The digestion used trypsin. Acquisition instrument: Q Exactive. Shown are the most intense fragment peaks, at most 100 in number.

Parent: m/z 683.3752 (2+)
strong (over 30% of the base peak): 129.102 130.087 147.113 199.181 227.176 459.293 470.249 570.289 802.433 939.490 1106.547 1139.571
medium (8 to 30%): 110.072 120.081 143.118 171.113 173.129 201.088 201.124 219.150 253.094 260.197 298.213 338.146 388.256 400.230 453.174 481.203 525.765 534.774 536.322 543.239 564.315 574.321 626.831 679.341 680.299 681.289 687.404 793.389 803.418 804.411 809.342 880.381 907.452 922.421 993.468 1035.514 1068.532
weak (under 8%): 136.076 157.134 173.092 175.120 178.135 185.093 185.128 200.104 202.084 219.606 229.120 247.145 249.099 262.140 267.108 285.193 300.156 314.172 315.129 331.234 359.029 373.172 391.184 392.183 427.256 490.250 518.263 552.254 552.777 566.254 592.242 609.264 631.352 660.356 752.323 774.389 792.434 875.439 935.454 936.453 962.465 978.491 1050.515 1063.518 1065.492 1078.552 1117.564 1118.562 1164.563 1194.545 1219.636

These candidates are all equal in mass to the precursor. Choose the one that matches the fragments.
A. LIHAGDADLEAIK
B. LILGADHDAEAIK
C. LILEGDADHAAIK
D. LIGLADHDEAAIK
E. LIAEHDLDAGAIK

(E)
Tally of matched b and y ions: 12 for A, 11 for B, 11 for C, 11 for D and 26 for E.

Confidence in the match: 99%
Assigned peaks: 147.113 y_1, 260.197 y_2, 331.234 y_3, 388.256 y_4, 459.293 y_5, 574.321 y_6, 687.404 y_7, 802.433 y_8, 939.490 y_9, 470.249 y_9++, 1068.532 y_10, 534.774 y_10++, 1139.571 y_11, 570.289 y_11++, 626.831 y_12++, 227.176 b_2, 298.213 b_3, 427.256 b_4, 564.315 b_5, 679.341 b_6, 907.452 b_8, 978.491 b_9, 1035.514 b_10, 518.263 b_10++, 1106.547 b_11, 1219.636 b_12, 129.102 y_1-H2O, 130.087 y_1-NH3, 1050.515 y_10-H2O, 525.765 y_10-H2O++, 199.181 a_2, 536.322 a_5, 1078.552 a_11, 157.134 int. IA-CO, 173.092 int. AE-CO, 185.128 int. IA, 200.104 int. AGA, 201.088 int. AE, 201.124 int. DL-CO, 229.120 int. DL, 249.099 int. EH-H2O, 253.094 int. HD, 267.108 int. EH, 300.156 int. LDA, 314.172 int. IAE, 315.129 int. DAGA, 338.146 int. AEH, 453.174 int. AEHD, 481.203 int. HDLD, 110.072 immonium H